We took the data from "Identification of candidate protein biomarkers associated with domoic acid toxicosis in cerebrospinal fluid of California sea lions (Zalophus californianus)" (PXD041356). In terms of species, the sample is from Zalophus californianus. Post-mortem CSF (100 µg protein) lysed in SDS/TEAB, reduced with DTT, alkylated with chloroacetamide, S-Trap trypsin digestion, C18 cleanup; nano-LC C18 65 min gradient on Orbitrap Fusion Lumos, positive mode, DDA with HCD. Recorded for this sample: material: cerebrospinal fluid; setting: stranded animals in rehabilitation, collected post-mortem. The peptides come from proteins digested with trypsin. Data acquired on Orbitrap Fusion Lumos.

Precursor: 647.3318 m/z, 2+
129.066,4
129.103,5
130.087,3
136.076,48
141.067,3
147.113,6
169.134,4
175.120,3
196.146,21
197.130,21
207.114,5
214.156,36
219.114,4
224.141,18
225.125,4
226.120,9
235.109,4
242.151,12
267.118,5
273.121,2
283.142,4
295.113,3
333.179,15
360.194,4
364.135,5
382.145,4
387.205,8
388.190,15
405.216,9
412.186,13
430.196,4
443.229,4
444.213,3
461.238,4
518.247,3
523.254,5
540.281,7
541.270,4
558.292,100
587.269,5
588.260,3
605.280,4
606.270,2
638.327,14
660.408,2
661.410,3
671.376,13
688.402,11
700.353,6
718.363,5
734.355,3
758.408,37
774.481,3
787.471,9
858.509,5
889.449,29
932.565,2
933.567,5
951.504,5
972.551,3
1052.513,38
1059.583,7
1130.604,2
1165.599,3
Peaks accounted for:
- 558.292: y5
- 136.076: immonium Y
- 1052.513: y9
- 758.408: y7
- 214.156: a2
- 889.449: y8
- 224.141: b2-H2O
- 388.190: b3-NH3
- 333.179: y3
- 638.327: p-H2O^2
- 671.376: y6
- 412.186: int(PQGE)
- 242.151: b2
- 405.216: b3
- 226.120: int(PQ)
- 387.205: b3-H2O
- 540.281: y5-H2O
- 147.113: y1
- 129.103: y1-H2O
- 267.118: int(YM-CO)
- 718.363: b6-H2O
- 364.135: int(YMS-H2O)
- 283.142: int(PQG)
- 541.270: y5-NH3
- 605.280: b5-H2O
- 443.229: y4-H2O
- 461.238: y4
- 225.125: b2-NH3
- 382.145: int(YMS)
- 1165.599: y10
- 130.087: y1-NH3
- 444.213: y4-NH3
- 518.247: b4-H2O
- 295.113: int(YM)
Potential peptides:
#1 QLYMSLPQGEK [0.99]
Modified residues: none
Monoisotopic mass: 1292.6435 Da
Mass error: +4.3 ppm
Backbone bonds with an ion: 9 of 10
Source protein: Glutamine synthetase (GLUL, A0A6J2EBK8)
Protein positions: 55-65
Protein's organism: Zalophus californianus
Measured neutral mass: 1292.649 Da
Stretches of unproven order: G9-E10